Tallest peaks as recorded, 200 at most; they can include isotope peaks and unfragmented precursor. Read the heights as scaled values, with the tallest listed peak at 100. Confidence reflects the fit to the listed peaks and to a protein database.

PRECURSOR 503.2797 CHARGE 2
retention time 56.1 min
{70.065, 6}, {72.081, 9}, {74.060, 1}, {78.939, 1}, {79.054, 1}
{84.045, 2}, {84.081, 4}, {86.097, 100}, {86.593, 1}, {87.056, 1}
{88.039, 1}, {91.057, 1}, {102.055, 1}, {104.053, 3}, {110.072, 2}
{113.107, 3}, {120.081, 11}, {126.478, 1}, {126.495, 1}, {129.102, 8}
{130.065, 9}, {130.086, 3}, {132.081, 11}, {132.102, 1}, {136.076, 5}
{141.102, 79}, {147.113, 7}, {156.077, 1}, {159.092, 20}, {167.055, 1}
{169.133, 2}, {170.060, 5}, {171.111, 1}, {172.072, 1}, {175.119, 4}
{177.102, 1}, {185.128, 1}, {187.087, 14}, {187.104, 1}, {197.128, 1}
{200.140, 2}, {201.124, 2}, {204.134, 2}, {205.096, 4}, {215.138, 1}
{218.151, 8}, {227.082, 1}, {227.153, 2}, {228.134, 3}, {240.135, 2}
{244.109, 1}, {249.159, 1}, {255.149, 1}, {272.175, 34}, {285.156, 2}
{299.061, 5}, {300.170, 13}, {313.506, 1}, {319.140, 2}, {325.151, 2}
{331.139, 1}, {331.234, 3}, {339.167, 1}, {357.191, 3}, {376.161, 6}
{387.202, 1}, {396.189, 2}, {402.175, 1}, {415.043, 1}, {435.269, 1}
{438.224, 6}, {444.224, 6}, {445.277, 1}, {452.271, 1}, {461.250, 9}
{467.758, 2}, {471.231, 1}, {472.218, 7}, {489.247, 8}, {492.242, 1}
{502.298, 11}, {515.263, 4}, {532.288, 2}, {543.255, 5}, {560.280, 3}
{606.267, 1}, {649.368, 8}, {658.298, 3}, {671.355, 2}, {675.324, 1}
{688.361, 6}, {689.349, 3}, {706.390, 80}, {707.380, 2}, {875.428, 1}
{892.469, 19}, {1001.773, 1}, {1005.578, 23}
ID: IWGFGNIAK
Est. probability: 0.99
Elemental formula: C49H72N12O11; Calculated monoisotopic mass: 1004.5444 Da; Share of listed intensity explained: 55%; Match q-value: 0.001; Protein match: D-isomer specific 2-hydroxyacid dehydrogenase NAD-binding domain-containing protein (SMACR_09303, A0A8S8ZUD4); Organism: Sordaria macrospora; Specificity: one end was not made by the enzyme; Stretches of unproven order: F4-G5
Assigned peaks:
  84.081 imm. K-NH3
  86.097 imm. L/I
  87.056 imm. N
  120.081 imm. F
  129.102 y1-H2O
  130.086 y1-NH3
  147.113 y1
  159.092 imm. W
  172.072 internal GN
  177.102 internal GF-CO
  185.128 internal IA
  200.140 y2-H2O
  201.124 y2-NH3
  205.096 internal GF
  218.151 y2
  228.134 internal NI
  244.109 internal WG
  272.175 a2
  285.156 internal GNI
  300.170 b2
  319.140 internal FGN
  331.234 y3
  357.191 b3
  376.161 internal GFGN
  438.224 y8-NH3^2
  445.277 y4
  649.368 y6
  658.298 b6-NH3
  675.324 b6
  706.390 y7
  892.469 y8

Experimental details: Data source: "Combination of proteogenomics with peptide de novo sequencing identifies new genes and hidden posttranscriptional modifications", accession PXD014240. The sample was prepared from Sordaria macrospora. Conditions of this sample: strain: R19027 (wild type); genotype: wild type; genome: PRJNA391581; material: mycelium; time: 7 days; medium: BMM liquid medium; method: trypsin digestion, pH 8. Digest: trypsin.